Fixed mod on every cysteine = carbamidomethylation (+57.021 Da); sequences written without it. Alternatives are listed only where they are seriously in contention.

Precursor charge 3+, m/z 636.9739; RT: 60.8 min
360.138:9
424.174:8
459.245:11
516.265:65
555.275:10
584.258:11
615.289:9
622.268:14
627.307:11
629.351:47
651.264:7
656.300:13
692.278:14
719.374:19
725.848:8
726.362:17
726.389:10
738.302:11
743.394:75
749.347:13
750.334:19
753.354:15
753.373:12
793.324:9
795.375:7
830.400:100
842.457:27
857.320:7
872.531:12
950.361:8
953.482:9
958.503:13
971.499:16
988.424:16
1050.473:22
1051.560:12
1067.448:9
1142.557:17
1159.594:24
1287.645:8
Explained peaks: 459.245: y3, 516.265: y4, 629.351: y5, 743.394: y6, 842.457: y7, 971.499: y8, 1159.594: y10, 1287.645: y11, 725.848: y12++, 622.268: b5, 750.334: b6, 1067.448: b9, 726.362: y6-NH3, 953.482: y8-H2O, 1142.557: y10-NH3, 360.138: int. PMM, 651.264: int. PMMYQ
Possible peptides:
- VPMMYQSTEVNIGHFR, probability 99%
Modifications: none; Chemical formula: C84H129N23O24S2; Calculated mass: 1907.9022 Da; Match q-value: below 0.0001

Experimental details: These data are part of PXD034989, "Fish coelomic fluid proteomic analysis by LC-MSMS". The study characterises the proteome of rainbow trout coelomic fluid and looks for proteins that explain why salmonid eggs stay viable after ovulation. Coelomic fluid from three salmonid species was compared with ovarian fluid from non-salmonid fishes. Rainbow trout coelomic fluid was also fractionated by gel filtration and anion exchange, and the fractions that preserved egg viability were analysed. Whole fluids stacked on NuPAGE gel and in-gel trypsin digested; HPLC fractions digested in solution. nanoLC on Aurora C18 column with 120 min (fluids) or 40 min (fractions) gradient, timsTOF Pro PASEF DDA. The proteins underwent trypsin digestion. Mass spectrometer: timsTOF Pro.